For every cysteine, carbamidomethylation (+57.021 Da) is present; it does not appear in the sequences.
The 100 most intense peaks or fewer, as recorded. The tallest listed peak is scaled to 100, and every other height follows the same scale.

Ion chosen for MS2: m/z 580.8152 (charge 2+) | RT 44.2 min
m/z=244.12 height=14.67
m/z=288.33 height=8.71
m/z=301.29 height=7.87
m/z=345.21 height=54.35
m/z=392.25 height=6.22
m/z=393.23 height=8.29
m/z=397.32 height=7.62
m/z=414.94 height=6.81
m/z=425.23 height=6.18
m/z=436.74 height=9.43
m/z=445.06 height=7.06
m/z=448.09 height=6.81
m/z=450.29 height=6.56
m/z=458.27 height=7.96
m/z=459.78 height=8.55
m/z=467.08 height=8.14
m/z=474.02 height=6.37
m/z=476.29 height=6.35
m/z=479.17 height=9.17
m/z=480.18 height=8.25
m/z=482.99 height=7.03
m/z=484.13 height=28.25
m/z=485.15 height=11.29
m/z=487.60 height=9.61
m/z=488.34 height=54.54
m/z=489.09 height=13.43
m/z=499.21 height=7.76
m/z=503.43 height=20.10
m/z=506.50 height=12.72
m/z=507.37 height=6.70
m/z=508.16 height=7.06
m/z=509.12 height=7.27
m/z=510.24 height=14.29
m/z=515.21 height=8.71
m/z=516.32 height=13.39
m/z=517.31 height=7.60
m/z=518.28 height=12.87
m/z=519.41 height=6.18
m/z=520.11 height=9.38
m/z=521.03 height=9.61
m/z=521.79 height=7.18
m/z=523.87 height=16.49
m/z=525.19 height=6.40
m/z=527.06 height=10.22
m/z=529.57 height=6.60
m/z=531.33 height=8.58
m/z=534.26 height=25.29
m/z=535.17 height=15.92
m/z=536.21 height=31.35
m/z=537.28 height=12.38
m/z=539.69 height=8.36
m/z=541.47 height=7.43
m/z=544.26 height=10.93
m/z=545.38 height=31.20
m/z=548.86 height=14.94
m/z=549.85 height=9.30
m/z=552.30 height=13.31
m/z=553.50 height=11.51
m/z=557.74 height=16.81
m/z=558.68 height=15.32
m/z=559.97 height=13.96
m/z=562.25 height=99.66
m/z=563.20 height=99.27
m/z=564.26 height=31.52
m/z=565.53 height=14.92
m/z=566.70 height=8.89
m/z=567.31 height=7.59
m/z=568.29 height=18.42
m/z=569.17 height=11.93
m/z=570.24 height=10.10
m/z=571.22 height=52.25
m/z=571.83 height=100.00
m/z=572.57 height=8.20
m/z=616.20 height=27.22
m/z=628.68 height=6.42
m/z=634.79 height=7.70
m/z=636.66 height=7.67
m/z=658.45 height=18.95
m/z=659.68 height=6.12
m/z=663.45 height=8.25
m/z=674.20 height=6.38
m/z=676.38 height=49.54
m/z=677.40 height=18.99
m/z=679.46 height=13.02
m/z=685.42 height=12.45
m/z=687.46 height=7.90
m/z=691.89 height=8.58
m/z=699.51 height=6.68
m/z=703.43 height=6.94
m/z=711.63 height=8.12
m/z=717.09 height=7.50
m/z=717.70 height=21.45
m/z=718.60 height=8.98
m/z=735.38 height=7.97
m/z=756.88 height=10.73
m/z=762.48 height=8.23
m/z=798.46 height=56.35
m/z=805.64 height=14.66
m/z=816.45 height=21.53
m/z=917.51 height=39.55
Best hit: (fo)-DVLM(ox)ISLTPK
Probability: 85%
Also possible: none close
Modifications: formylation on the N-terminus and oxidation on M4
Calculated monoisotopic mass: 1159.6159 Da
Precursor mass error: -0.0 ppm
Interpreted peaks: 244.12 y2, 345.21 y3, 458.27 y4, 545.38 y5, 658.45 y6, 459.78 y8++, 703.43 b6, 816.45 b7, 917.51 b8, 798.46 b7-H2O, 571.83 precursor-H2O++

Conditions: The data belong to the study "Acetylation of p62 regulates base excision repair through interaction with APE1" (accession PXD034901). Organism of origin: Homo sapiens. The protease used was trypsin. Mass spectrometer LTQ Orbitrap Elite, fragmentation CID. MS2 resolution: low (0.5 m/z tolerance).